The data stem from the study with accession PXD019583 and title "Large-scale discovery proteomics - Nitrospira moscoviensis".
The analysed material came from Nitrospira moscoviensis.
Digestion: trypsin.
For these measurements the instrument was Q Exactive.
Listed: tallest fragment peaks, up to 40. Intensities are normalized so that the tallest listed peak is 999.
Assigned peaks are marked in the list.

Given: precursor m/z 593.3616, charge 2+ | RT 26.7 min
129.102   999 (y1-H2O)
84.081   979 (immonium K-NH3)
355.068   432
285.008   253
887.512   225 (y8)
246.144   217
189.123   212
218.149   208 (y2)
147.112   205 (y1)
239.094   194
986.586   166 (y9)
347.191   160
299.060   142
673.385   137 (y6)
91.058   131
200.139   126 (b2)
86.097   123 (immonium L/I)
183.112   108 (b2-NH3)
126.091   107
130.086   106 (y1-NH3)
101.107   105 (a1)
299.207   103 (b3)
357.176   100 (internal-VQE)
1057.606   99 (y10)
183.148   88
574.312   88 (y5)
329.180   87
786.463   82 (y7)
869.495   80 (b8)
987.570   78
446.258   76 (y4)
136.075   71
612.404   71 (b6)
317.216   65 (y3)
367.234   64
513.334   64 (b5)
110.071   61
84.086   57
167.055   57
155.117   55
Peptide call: KAVTLVQEVAK [0.99]
Modified residues: none; Formula: C53H96N14O16; Theoretical neutral mass: 1184.7129 Da; Cleavages seen: 10 of 10; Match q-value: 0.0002; Protein: Aspartokinase (lysC, A0A0K2GIY5); Position in protein: 316-326; Taxon: Nitrospira moscoviensis; Precursor neutral mass: 1184.709 Da; Stretches of unproven order: none